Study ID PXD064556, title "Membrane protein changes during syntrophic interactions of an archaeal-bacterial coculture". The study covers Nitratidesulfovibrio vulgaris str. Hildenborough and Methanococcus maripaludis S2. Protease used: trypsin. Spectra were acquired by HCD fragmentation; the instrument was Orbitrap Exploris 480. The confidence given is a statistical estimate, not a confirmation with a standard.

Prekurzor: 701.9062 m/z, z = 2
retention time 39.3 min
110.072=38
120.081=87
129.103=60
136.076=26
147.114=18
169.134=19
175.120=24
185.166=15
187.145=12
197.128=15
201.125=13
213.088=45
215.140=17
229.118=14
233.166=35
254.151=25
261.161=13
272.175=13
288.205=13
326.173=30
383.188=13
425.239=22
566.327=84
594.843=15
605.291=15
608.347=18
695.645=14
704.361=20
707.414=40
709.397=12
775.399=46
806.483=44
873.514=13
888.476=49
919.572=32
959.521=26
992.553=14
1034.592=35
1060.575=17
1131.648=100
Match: GTIPDIVVNALYK
Estimated confidence: 99%
Modified residues: none
Molecular formula: C65H107N15O19
Calculated mass: 1401.7868 Da
Error: +7.9 ppm
Explained intensity: 46%
Bond coverage: 7 of 12
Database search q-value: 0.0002
From protein: DNA gyrase subunit A (gyrA, Q72G56)
Organism: Nitratidesulfovibrio vulgaris
Observed mass: 1401.798 Da
Peak labels:
- 1131.648: y10
- 566.327: y10++
- 129.103: y1-H2O
- 806.483: y7
- 707.414: y6
- 1034.592: y9
- 919.572: y8
- 326.173: internal-IPD
- 136.076: imm. Y
- 254.151: b3-H2O
- 425.239: internal-PDIV
- 608.347: y5
- 147.114: y1